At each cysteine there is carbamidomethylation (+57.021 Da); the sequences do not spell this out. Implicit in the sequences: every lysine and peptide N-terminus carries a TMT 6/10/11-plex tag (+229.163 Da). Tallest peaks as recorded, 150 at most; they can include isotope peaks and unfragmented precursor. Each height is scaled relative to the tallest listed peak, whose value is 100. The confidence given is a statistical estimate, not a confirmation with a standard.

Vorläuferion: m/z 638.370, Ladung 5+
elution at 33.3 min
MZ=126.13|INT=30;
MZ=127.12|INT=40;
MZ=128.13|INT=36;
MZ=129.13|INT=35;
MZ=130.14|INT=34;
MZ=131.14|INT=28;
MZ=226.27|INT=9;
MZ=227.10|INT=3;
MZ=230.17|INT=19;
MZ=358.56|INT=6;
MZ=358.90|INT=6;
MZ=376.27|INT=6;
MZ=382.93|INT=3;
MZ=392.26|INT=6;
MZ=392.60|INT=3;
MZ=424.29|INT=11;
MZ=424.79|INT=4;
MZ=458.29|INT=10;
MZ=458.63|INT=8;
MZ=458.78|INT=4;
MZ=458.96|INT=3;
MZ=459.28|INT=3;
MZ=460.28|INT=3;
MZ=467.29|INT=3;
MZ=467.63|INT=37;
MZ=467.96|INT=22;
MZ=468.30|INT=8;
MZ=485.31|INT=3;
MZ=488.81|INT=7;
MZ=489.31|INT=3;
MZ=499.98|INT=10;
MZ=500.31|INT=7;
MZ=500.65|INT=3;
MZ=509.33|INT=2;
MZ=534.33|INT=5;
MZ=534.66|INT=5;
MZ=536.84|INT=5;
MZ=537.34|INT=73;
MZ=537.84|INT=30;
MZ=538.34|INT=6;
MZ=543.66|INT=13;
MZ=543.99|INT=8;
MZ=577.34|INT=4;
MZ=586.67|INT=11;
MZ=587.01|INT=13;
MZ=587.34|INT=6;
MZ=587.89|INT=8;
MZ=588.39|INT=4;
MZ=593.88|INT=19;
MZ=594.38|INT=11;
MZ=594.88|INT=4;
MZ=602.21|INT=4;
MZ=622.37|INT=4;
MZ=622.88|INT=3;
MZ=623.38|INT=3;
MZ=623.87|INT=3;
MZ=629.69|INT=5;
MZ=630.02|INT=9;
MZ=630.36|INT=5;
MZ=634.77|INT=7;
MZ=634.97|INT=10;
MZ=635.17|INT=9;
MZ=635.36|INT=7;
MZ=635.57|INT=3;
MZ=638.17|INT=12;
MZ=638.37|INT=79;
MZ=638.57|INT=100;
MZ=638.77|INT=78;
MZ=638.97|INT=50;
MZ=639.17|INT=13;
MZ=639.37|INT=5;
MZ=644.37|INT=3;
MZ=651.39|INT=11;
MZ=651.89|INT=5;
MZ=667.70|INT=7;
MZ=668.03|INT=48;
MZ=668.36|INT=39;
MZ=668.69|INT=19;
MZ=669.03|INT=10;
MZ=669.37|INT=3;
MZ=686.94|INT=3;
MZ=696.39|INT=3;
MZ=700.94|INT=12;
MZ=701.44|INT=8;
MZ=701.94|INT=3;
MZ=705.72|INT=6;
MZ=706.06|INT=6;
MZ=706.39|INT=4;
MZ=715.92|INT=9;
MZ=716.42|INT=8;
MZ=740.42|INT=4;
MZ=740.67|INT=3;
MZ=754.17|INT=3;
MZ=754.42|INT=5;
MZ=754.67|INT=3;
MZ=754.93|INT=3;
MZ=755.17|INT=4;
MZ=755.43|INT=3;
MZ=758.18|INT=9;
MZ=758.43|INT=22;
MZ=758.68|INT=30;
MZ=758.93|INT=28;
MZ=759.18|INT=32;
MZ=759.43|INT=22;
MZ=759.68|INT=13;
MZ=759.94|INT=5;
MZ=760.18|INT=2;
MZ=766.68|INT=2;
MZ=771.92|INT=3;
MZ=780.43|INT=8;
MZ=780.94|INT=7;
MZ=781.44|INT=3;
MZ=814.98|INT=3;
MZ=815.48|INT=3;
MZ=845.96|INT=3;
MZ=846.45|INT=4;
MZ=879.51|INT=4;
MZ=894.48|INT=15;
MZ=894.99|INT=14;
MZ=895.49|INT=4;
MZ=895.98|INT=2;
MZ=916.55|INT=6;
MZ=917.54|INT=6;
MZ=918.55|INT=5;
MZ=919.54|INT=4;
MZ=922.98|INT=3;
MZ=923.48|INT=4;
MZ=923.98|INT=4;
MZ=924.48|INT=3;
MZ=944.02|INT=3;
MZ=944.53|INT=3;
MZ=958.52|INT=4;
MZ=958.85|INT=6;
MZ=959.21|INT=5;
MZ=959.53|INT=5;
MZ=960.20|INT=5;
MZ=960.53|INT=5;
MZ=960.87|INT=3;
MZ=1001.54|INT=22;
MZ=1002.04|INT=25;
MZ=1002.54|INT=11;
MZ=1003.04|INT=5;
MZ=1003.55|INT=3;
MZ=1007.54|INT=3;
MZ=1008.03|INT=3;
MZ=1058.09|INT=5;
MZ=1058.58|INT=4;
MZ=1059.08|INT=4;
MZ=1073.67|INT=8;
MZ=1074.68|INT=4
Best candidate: KETKPEPMEEDLPENKK [0.99]
Elemental formula: C127[13C]20H244N27[15N]5O42S; Intensity explained: 76%; Bonds covered: 11 of 16; Organism: Homo sapiens; Precursor neutral mass: 3186.814 Da
Peak assignments:
126.13,tag reporter
127.12,tag reporter
128.13,tag reporter
129.13,tag reporter
130.14,tag reporter
131.14,tag reporter
227.10,PE internal
230.17,intact tag
358.56,y5^3
358.90,y5^3 iso1
376.27,y1
392.26,b4^3
392.60,b4^3 iso1
424.29,y3^2
424.79,y3^2 iso1
467.63,b6^3
467.96,b6^3 iso1
468.30,b6^3 iso2
488.81,y4^2
489.31,y4^2 iso1
499.98,b7^3
500.31,b7^3 iso1
500.65,b7^3 iso2
537.34,y5^2
537.84,y5^2 iso1
538.34,y5^2 iso2
543.66,b8^3
543.99,b8^3 iso1
586.67,b9^3
587.01,b9^3 iso1
587.34,b9^3 iso2
587.89,b4^2
588.39,b4^2 iso1
593.88,y6^2
594.38,y6^2 iso1
594.88,y6^2 iso2
602.21,PMEED internal
629.69,b10^3
630.02,b10^3 iso1
630.36,b10^3 iso2
634.77,parent-H2O^5
634.97,parent-NH3^5
635.17,parent-NH3^5 iso1
635.36,parent-NH3^5 iso2
635.57,parent-NH3^5 iso3
638.37,parent^5
638.57,parent^5 iso1
638.77,parent^5 iso2
638.97,parent^5 iso3
651.39,y7^2
651.89,y7^2 iso1
668.03,b11^3
668.36,b11^3 iso1
668.69,b11^3 iso2
669.03,b11^3 iso3
700.94,b6^2
701.44,b6^2 iso1
701.94,b6^2 iso2
705.72,b12^3
706.06,b12^3 iso1
706.39,b12^3 iso2
715.92,y8^2
716.42,y8^2 iso1
771.92,y9-NH3^2
780.43,y9^2
780.94,y9^2 iso1
781.44,y9^2 iso2
814.98,b8^2
845.96,y10^2
879.51,b9^2
894.48,y11^2
894.99,y11^2 iso1
895.49,y11^2 iso2
944.02,b10^2
944.53,b10^2 iso1
1001.54,b11^2
1002.04,b11^2 iso1
1002.54,b11^2 iso2
1003.04,b11^2 iso3
1007.54,y13^2
1008.03,y13^2 iso1
1058.09,b12^2
1073.67,y5
1074.68,y5 iso1

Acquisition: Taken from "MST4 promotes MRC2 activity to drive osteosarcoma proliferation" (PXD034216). The sample was sourced from Homo sapiens. Sample details: strain: SaOS-2; material: osteosarcoma cells; tmt mix: MST4 overexpression and empty vector control, three replicates each. Digestion of the proteins employed trypsin. The spectra come from Orbitrap Fusion, and fragmentation was by HCD.